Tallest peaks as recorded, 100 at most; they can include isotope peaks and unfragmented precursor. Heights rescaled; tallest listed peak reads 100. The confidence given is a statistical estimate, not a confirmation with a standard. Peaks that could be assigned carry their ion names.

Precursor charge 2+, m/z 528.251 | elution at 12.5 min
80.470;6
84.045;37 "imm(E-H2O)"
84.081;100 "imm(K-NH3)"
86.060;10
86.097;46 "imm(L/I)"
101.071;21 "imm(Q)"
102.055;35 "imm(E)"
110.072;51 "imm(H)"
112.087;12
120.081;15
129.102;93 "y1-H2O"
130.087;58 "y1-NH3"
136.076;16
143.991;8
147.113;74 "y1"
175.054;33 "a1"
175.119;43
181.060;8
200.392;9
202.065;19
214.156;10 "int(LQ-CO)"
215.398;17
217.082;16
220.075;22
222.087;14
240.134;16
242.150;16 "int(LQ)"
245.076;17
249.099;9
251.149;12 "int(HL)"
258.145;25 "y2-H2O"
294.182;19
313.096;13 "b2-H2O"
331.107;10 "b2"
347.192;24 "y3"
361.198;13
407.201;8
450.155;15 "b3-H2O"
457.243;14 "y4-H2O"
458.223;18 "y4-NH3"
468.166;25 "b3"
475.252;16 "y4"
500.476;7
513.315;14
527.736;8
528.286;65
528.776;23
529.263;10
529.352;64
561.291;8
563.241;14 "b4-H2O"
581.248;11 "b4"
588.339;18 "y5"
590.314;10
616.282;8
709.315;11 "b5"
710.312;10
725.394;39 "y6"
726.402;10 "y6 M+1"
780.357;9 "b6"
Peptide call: (+42.01)-C(+57.02)QHLQAEK
How sure: 75%
Runners-up: something unlisted [25%]
Precursor neutral mass: 1054.487 Da

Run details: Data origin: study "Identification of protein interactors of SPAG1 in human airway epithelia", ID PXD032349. This one is from Homo sapiens. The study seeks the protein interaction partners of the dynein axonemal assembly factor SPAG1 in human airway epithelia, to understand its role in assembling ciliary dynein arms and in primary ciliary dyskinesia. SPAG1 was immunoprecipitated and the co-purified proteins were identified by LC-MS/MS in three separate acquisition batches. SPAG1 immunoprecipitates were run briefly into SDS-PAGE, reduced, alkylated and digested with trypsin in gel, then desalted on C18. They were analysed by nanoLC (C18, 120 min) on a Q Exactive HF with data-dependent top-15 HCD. Proteolysis was carried out with trypsin. MS instrument: Q Exactive HF | fragmentation: HCD.